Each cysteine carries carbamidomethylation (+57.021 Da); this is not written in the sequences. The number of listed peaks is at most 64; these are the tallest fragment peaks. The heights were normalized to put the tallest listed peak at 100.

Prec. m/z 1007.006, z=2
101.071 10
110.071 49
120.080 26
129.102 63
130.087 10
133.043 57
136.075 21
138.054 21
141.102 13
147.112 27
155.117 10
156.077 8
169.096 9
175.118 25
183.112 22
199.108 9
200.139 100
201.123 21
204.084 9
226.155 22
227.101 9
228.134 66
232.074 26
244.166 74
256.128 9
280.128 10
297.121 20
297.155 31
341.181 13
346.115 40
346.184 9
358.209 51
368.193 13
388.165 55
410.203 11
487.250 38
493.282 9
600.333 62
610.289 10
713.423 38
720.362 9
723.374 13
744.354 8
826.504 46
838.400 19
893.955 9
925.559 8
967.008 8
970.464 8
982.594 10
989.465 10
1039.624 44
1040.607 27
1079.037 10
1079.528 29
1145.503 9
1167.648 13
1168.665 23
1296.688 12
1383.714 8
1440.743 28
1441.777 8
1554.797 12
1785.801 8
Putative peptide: NICANGSEQGGVLLLENPK
Match confidence: 0.99
Mods: only the fixed ones
Elemental formula: C84H141N25O30S
Calculated monoisotopic mass: 2011.9997 Da
Matched intensity: 60%
Marked peaks: imm. Q 101.071; y1-H2O 129.102; y1-NH3 130.087; imm. C(cam) 133.043; y1 147.112; a2 200.139; y2-H2O 226.155; b2 228.134; int(CA) 232.074; y2 244.166; y3-NH3 341.181; int(CAN) 346.115; y3 358.209; b3 388.165; y4 487.250; y5 600.333; y6 713.423; y7 826.504; y8 925.559; y9 982.594; y10 1039.624; y14 1440.743; y15 1554.797

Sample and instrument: This sample is of Homo sapiens origin. MS2 fragmentation method: HCD.